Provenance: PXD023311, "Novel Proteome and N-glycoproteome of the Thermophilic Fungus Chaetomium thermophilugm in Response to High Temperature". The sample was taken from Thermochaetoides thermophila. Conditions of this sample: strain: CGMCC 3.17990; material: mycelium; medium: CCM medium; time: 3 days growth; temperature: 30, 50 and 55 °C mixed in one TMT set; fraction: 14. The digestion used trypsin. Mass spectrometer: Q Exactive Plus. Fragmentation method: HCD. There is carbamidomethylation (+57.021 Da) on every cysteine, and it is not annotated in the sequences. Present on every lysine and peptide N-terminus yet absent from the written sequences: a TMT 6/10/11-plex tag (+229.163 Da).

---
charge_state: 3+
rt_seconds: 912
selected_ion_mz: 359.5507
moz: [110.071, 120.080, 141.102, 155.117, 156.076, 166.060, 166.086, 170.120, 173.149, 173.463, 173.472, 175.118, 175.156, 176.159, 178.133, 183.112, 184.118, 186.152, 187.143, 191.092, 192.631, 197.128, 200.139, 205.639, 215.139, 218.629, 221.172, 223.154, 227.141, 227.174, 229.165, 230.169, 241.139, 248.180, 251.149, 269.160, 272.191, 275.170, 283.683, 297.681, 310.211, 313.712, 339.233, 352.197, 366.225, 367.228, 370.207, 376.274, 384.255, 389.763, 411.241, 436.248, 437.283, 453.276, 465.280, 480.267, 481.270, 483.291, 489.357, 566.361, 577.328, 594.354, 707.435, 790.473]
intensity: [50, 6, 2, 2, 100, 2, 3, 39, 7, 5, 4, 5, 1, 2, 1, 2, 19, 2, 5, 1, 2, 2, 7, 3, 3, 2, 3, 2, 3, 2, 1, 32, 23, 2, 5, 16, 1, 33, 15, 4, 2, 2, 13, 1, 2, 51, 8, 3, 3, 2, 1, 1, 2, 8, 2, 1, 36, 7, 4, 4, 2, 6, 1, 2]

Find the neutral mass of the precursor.
Multiplying (m/z − 1.00728) by 3 gives a neutral mass of 1075.630 Da.

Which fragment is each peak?
y1	156.076
b1	367.228
imm H	110.071
b2	481.270
cleaved tag	230.169
b2^2	241.139
b1^2	184.118
y2	269.160
a1	339.233
a2	453.276
y3	370.207
y4	483.291
b3	594.354
y2-H2O	251.149
int LT-CO	187.143
b3^2	297.681
a3	566.361
int LT	215.139
int LT-H2O	197.128
b5-H2O	790.473
int IL	227.174
b3-NH3	577.328
y4-H2O	465.280
b4	707.435
y3-H2O	352.197

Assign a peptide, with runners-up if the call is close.
HNILTLH - 0.98

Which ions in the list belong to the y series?
y1, y2, y3 and y4.